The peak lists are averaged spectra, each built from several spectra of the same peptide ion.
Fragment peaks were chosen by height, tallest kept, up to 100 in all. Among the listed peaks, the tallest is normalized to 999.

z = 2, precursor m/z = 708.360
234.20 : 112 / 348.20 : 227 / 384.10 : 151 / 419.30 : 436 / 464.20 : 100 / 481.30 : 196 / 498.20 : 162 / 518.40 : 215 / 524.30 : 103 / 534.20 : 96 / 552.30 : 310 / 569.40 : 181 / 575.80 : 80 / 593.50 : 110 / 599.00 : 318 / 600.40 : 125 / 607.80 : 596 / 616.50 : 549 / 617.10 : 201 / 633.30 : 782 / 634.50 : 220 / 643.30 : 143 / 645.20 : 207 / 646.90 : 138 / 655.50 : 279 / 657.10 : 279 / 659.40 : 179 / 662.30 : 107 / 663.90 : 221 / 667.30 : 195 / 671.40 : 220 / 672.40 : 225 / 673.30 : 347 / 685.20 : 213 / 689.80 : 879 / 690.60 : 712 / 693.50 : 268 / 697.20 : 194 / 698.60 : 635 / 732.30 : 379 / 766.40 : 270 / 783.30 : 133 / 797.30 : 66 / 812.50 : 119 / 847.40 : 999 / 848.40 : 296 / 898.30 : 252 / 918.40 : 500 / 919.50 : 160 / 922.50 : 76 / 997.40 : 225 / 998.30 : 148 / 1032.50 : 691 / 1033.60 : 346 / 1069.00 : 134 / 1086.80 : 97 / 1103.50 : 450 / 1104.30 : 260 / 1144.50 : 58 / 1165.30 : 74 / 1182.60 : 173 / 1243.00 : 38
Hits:
  LAQANADVDVANSK, 99%
Chemical formula: C58H98N18O23
Explained intensity: 53%
Protein: Protein lsd90 (lsd90, A9ZLL8)
Protein positions: 264-277
Order not fixed by the main ion series: L1-A2, S13-K14
Annotation:
  234.20 y2+
  348.20 y3+
  384.10 b4+
  419.30 y4+
  481.30 b5-NH3+
  498.20 b5+
  518.40 y5+
  552.30 b6-NH3+ or y11++
  569.40 b6+
  616.50 y12++
  633.30 y6+
  667.30 b7-NH3+
  732.30 y7+
  766.40 b8-NH3+
  783.30 b8+
  847.40 y8+
  848.40 y8+ isotope
  898.30 b9+
  918.40 y9+
  919.50 y9+ isotope
  997.40 b10+
  998.30 b10+ isotope
  1032.50 y10+
  1033.60 y10+ isotope
  1103.50 y11+
  1104.30 y11+ isotope
  1182.60 b12+

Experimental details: This one is from Schizosaccharomyces pombe. Frag. method: CID. Fragment m/z values are accurate only to about 0.5.